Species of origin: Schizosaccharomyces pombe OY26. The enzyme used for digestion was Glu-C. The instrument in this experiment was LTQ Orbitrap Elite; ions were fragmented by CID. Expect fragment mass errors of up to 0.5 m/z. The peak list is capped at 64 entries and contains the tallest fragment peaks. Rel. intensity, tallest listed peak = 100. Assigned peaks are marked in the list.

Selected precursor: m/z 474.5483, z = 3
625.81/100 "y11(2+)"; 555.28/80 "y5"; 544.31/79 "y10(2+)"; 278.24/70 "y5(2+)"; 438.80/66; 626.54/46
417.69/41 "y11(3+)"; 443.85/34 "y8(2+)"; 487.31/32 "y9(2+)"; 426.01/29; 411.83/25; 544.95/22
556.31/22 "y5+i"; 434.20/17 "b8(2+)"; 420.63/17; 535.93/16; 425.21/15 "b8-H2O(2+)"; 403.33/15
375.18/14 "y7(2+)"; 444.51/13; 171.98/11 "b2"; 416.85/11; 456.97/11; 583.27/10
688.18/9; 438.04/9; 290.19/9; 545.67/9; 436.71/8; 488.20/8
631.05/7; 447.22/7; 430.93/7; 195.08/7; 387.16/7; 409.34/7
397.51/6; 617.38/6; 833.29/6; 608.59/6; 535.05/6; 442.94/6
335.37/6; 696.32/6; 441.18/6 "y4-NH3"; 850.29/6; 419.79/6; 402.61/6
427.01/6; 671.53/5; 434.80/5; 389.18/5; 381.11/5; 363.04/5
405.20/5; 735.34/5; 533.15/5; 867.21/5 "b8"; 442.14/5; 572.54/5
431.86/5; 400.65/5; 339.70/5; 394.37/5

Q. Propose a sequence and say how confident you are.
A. GNYNSHGHPPRGE
Reliability: 99%